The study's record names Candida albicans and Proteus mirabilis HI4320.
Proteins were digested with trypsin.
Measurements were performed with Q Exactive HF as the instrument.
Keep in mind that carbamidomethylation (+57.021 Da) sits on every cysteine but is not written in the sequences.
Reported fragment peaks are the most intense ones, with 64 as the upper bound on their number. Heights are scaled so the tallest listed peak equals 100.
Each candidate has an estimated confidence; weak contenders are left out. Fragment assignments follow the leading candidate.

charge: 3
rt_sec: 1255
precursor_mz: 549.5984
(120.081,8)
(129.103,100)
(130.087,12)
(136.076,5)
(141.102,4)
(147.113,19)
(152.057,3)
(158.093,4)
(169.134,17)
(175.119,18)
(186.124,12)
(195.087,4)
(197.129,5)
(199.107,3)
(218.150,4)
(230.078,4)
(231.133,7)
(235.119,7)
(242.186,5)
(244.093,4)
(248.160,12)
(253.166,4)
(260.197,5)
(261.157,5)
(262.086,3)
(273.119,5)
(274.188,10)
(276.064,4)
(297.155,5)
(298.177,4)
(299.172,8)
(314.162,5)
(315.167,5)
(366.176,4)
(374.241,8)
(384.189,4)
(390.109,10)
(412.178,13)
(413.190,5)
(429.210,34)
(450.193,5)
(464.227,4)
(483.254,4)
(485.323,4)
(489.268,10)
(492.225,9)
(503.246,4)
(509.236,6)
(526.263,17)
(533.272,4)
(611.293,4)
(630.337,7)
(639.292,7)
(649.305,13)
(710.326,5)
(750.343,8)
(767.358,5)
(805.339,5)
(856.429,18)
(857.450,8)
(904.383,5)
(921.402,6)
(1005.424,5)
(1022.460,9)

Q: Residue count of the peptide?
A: Length: 15 residues.

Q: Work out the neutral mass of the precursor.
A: The m/z less the proton mass (1.00728), all multiplied by 3, is 1645.773 Da.

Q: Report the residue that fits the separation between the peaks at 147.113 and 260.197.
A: The residue matching the gap of 113.084 is leucine or isoleucine (L/I), residue mass 113.084.

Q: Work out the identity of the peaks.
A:
147.113: y1
260.197: y2
374.241: y3
489.268: y4
649.305: y5
750.343: y6
921.402: y8
1022.460: y9
186.124: b2
315.167: b3
429.210: b4
526.263: b5
129.103: y1-H2O
130.087: y1-NH3
242.186: y2-H2O
904.383: y8-NH3
1005.424: y9-NH3
297.155: b3-H2O
509.236: b5-NH3
273.119: internal TGN
298.177: internal PVT
390.109: internal CDN

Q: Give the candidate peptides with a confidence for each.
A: GKENPVTGNTCDNIK (prob. 99%)

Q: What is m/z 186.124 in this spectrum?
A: You are looking at b2 at m/z 186.124, which corresponds to the first 2 residues (GK), charge 1+.

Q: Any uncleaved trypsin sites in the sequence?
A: 1: after K2.